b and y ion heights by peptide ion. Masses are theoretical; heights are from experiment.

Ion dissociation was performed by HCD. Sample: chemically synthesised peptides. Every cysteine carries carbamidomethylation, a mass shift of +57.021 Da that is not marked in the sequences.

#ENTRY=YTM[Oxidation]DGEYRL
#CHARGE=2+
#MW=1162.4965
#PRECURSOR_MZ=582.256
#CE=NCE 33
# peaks
(132.102, 20) y1
(265.118, 203) b2
(288.203, 88) y2
(412.154, 15) b3
(450.200, 134) y7^2
(451.266, 401) y3
(500.724, 153) y8^2
(516.708, 24) b8^2
(527.181, 14) b4
(580.309, 91) y4
(584.202, 6) b5
(637.330, 713) y5
(752.357, 1000) y6
(899.393, 493) y7
(1000.440, 172) y8
$$$$

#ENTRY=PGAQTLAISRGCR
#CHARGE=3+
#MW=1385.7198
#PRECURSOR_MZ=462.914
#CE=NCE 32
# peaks
(155.081, 99) b2
(175.119, 25) y1
(226.119, 60) b3
(318.156, 6) y5^2
(354.177, 28) b4
(374.698, 9) y6^2
(392.171, 11) y3
(410.216, 37) y7^2
(455.225, 9) b5
(466.758, 58) y8^2
(517.282, 196) y9^2
(568.309, 11) b6
(581.311, 185) y10^2
(616.830, 282) y11^2
(635.304, 7) y5
(639.346, 7) b7
(645.341, 1000) y12^2
(819.425, 5) y7
$$$$

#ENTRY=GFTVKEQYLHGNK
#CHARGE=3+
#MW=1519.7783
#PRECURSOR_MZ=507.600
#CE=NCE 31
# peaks
(131.081, 4) y2^2
(147.113, 116) y1
(205.097, 395) b2
(228.122, 158) y4^2
(261.156, 79) y2
(284.664, 55) y5^2
(306.145, 203) b3
(318.177, 325) y3
(366.195, 37) y6^2
(395.708, 9) b7^2
(405.213, 24) b4
(430.225, 23) y7^2
(455.236, 510) y4
(477.240, 34) b8^2
(494.746, 66) y8^2
(533.782, 7) b9^2
(558.793, 708) y9^2
(568.320, 174) y5
(602.311, 34) b10^2
(608.328, 380) y10^2
(630.822, 21) b11^2
(658.852, 1000) y11^2
(662.351, 71) b6
(687.844, 52) b12^2
(731.383, 105) y6
(732.386, 52) y12^2
(790.409, 81) b7
(859.442, 52) y7
(953.473, 64) b8
(988.485, 159) y8
(1066.557, 20) b9
(1116.580, 69) y9
$$$$

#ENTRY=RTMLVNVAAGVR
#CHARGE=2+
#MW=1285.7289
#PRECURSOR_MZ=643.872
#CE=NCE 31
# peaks
(175.119, 1000) y1
(331.209, 38) y3
(407.734, 204) b7^2
(443.252, 221) b8^2
(473.283, 183) y5
(478.771, 116) b9^2
(502.281, 46) b4
(507.282, 55) b10^2
(572.352, 55) y6
(601.349, 62) b5
(686.394, 211) y7
(715.392, 273) b6
(785.463, 249) y8
(814.460, 223) b7
(885.497, 266) b8
(898.547, 269) y9
(956.535, 333) b9
(1013.556, 451) b10
(1029.587, 463) y10
(1112.625, 428) b11
(1130.635, 672) y11
$$$$

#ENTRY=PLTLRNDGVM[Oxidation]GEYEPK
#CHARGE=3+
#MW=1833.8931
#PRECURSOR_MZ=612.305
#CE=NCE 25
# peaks
(147.113, 34) y1
(211.144, 255) b2
(244.166, 329) y2
(291.192, 15) b5^2
(312.192, 60) b3
(405.727, 81) b7^2
(434.238, 66) b8^2
(435.189, 127) y7^2
(483.772, 117) b9^2
(484.723, 28) y8^2
(536.271, 51) y4
(557.290, 171) b10^2
(570.747, 14) y10^2
(650.322, 87) b12^2
(665.314, 17) y5
(705.820, 52) y12^2
(722.336, 159) y6
(731.853, 20) b13^2
(762.362, 111) y13^2
(796.375, 141) b14^2
(810.447, 27) b7
(812.885, 1000) y14^2
(867.468, 46) b8
(869.427, 333) y15^2
(966.537, 89) b9
(1025.461, 46) y9
$$$$

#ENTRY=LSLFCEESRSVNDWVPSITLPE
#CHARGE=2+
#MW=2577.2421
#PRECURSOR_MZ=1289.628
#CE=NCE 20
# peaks
(245.113, 464) y2
(358.197, 94) y3
(459.245, 59) y4
(461.276, 4) b4
(572.329, 19) y5
(621.307, 5) b5
(659.361, 6) y6
(750.349, 5) b6
(756.414, 1000) y7
(769.351, 13) b13^2
(855.482, 113) y8
(862.391, 36) b14^2
(879.392, 6) b7
(911.925, 129) b15^2
(960.451, 25) b16^2
(966.424, 4) b8
(1003.967, 14) b17^2
(1041.562, 18) y9
(1059.494, 6) y18^2
(1060.510, 39) b18^2
(1111.033, 74) b19^2
(1122.525, 29) b9
(1156.589, 9) y10
(1167.575, 125) b20^2
(1209.557, 8) b10
(1216.102, 6) b21^2
(1270.631, 12) y11
(1308.625, 52) b11
(1422.668, 21) b12
(1456.732, 4) y13
(1537.695, 34) b13
(1699.865, 3) y15
(1723.774, 61) b14
(1822.843, 436) b15
$$$$

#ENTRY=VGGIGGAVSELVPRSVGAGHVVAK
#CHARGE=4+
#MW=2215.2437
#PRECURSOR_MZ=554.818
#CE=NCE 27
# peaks
(147.113, 14) y1
(157.097, 129) b2
(159.113, 7) y3^2
(214.119, 238) b3
(218.150, 18) y2
(277.176, 11) y5^2
(305.687, 8) y6^2
(317.218, 31) y3
(327.203, 135) b4
(369.716, 21) y8^2
(384.224, 38) b5
(393.232, 18) y12^3
(416.287, 15) y4
(426.254, 17) y13^3
(441.246, 14) b6
(463.949, 18) y14^3
(506.963, 15) y15^3
(512.283, 115) b7
(535.974, 117) y16^3
(540.817, 10) y11^2
(553.346, 8) y5
(568.997, 108) y17^3
(589.344, 572) y12^2
(592.676, 38) y18^3
(600.995, 6) b20^3
(610.367, 17) y6
(611.351, 33) b8
(611.683, 48) y19^3
(630.690, 246) y20^3
(634.018, 3) b21^3
(638.878, 320) y13^2
(667.041, 2) b22^3
(668.385, 48) y21^3
(687.392, 41) y22^3
(690.386, 2) b15^2
(690.720, 7) b23^3
(695.420, 347) y14^2
(698.383, 5) b9
(706.399, 93) y23^3
(738.426, 64) y8
(739.920, 9) b16^2
(759.941, 261) y15^2
(803.457, 1000) y16^2
(803.949, 890) b18^2
(827.426, 27) b10
(832.460, 2) b19^2
(852.991, 155) y17^2
(888.510, 42) y18^2
(917.021, 65) y19^2
(924.526, 5) y10
(940.510, 21) b11
(945.531, 179) y20^2
(950.524, 3) b21^2
(1039.578, 2) b12
(1177.680, 2) y12
$$$$